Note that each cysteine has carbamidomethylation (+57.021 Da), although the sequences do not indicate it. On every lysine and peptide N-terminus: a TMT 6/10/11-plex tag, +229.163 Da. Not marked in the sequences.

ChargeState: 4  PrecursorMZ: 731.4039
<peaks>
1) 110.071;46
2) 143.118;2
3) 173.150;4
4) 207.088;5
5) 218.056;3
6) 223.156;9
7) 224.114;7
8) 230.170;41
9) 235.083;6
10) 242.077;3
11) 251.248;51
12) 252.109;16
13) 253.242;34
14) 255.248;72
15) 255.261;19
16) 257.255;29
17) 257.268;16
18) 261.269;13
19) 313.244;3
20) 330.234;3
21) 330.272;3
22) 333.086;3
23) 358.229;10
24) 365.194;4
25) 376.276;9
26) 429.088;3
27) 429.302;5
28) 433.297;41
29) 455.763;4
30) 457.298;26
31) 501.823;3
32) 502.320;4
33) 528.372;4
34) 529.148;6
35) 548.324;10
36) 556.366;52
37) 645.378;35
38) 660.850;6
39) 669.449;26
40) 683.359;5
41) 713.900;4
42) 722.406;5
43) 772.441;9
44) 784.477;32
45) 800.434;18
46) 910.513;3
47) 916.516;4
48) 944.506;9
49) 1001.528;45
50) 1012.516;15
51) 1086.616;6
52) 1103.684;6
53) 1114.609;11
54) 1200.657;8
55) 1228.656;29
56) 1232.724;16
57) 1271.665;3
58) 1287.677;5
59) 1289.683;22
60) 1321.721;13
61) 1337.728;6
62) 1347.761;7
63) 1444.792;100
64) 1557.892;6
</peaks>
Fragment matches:
ion	m/z
y1 +K	376.276
y2 +G	433.297
y3 +N(+0.98)	548.324
y4 +P	645.378
y5 2+ +K	501.823
y6 +T	1103.684
y7 +E	1232.724
y8 +D	1347.761
y10 +IP	1557.892
b2 +GA	358.229
b3 +V	457.298
b4 +V	556.366
b5 +I	669.449
b6 +D	784.477
b7 +C	944.506
b8 +G	1001.528
b9 +I	1114.609
b10 +N	1228.656
b11 2+ +H	683.359
y9-H2O 2+	713.900
a2	330.234
a3	429.302
a4	528.372
a7	916.516
a9	1086.616
a10	1200.657
int(NH-CO)	224.114
int(NH)	252.109
int(DCG)	333.086
int(INH)	365.194
int(PDETK)	800.434
imm. H	110.071
tag ion	230.170
Hits: {"GAVVIDCGINHIPDETKPN(+0.98)GK": "99%"}
Modified residues: deamidation on N19; Monoisotopic mass: 2921.5889 Da; Share of listed intensity explained: 54%

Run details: The material is from Cyprinodon variegatus. Proteolysis was carried out with trypsin. Instrument = LTQ Orbitrap Elite.